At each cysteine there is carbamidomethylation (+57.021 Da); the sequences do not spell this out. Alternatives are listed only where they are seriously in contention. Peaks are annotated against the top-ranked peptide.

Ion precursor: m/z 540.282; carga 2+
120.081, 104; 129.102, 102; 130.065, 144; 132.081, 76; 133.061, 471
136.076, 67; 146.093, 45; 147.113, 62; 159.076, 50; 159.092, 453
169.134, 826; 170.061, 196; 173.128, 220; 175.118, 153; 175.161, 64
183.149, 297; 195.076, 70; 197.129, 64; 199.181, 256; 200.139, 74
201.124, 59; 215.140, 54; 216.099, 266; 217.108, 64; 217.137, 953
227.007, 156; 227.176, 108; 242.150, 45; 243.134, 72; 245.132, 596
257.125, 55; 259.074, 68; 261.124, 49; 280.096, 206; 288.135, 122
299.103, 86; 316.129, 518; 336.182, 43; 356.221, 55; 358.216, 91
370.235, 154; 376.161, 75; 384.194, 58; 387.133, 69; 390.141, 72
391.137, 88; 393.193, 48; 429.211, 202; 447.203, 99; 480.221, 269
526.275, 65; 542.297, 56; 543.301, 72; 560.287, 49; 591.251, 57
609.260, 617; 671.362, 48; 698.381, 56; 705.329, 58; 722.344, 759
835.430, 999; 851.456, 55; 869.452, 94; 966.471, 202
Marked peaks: 175.118 [y1 +R]; 393.193 [y2 +W(+31.99)]; 480.221 [y3 +S]; 609.260 [y4 +E]; 722.344 [y5 +L]; 835.430 [y6 +L]; 966.471 [y7 +M]; 245.132 [b2 +LM]; 358.216 [b3 +L]; 376.161 [y2-NH3]; 591.251 [y4-H2O]; 705.329 [y5-NH3]; 217.137 [a2]; 199.181 [LL-CO internal]; 215.140 [LE-CO internal]; 227.176 [LL internal]; 243.134 [LE internal]; 356.221 [LLE internal]; 159.092 [imm W]
Suggested sequence: LMLLESW(+31.99)R (prob. 0.90)
PTMs: dioxidation on W7 | Chemical formula: C48H78N12O14S | Monoisotopic mass: 1078.5481 Da | Explained intensity: 50% | Bonds covered: 7 of 7 | From protein: Crooked neck-like protein 1 (CRNKL1, Q9BZJ0) | Residues: 752-759

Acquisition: The origin of the sample is Homo sapiens. Proteins were cut into peptides with trypsin. How were the spectra acquired? On Orbitrap Exploris 480, using HCD.